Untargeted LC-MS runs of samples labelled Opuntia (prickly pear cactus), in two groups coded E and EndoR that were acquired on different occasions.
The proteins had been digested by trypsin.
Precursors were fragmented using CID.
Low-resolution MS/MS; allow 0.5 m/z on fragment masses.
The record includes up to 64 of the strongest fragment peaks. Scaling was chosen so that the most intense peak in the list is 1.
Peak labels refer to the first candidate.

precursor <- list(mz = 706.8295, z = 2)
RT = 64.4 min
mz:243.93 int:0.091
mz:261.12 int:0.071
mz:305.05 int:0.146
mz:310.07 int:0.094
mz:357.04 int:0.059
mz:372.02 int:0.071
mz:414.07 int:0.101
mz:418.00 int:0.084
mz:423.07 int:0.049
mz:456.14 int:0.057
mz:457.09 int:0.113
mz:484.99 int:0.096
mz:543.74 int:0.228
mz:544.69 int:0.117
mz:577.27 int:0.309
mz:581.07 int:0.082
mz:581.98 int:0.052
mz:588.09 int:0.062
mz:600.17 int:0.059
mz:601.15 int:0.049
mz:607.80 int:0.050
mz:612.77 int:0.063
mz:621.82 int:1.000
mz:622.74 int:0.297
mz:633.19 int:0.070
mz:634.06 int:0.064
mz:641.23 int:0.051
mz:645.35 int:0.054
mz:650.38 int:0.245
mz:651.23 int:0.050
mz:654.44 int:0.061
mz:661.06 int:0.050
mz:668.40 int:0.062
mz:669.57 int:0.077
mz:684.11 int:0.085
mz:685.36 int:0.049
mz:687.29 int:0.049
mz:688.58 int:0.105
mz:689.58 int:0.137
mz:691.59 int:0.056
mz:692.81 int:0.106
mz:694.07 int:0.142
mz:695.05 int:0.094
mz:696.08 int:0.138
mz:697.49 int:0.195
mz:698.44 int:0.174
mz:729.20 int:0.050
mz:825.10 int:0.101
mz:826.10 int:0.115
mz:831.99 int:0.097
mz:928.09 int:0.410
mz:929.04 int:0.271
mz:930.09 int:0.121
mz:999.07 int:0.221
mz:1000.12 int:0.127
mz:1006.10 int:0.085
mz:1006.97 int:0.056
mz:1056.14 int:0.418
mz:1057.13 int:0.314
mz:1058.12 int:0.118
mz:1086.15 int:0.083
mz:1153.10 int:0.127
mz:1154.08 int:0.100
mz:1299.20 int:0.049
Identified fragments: 305.05 = y(3)+, 357.04 = b(3)+, 414.07 = b(4)+, 418.00 = y(4)+, 457.09 = a(5)+, 484.99 = b(5)+, 581.07 = y(5)+, 588.09 = b(6)+, 621.82 = y(11)++, 650.38 = y(12)++, 696.08 = y(6)+, 697.49 = p-H2O++, 825.10 = y(7)+, 831.99 = b(8)+, 928.09 = y(8)+, 929.04 = y(8)+ isotope, 999.07 = y(9)+, 1000.12 = y(9)+ isotope, 1056.14 = y(10)+, 1057.13 = y(10)+ isotope, 1299.20 = y(12)+
ID: IGWGACEDYLTGK (0.99)
Theoretical neutral mass: 1411.6442 Da
Neutral mass: 1411.644 Da
Order not shown by the fragments: T11-K13